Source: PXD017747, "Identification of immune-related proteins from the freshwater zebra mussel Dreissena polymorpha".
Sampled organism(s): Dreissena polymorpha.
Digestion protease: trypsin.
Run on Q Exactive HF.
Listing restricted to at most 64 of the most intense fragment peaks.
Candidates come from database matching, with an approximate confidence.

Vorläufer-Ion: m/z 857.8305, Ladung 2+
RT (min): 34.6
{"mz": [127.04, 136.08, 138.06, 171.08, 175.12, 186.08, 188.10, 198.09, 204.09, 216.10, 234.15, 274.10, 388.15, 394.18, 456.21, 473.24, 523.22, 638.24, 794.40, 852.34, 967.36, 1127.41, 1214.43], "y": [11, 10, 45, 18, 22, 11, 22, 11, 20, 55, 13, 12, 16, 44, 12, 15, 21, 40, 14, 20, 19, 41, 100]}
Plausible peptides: {"NTDGLSC[Carbamidomethyl]DDVDEC[Carbamidomethyl]SK": "very strong"}
Modified residues: carbamidomethylation on C7 and carbamidomethylation on C13 | Formula: C64H103N19O32S2 | Precursor mass error: +0.4 ppm | Share of listed intensity explained: 70% | Backbone bonds with an ion: 10 of 14 | Measured neutral mass: 1713.646 Da | Order not fixed by the main ion series: N1-T2, D3-G4, D9-V10, S14-K15
Assignments: 188.10 is a2; 198.09 is b2-H2O; 216.10 is b2; 234.15 is y2; 274.10 is internal TDG; 388.15 is b4; 394.18 is y3; 523.22 is y4; 638.24 is y5; 852.34 is y7; 967.36 is y8; 1127.41 is y9; 1214.43 is y10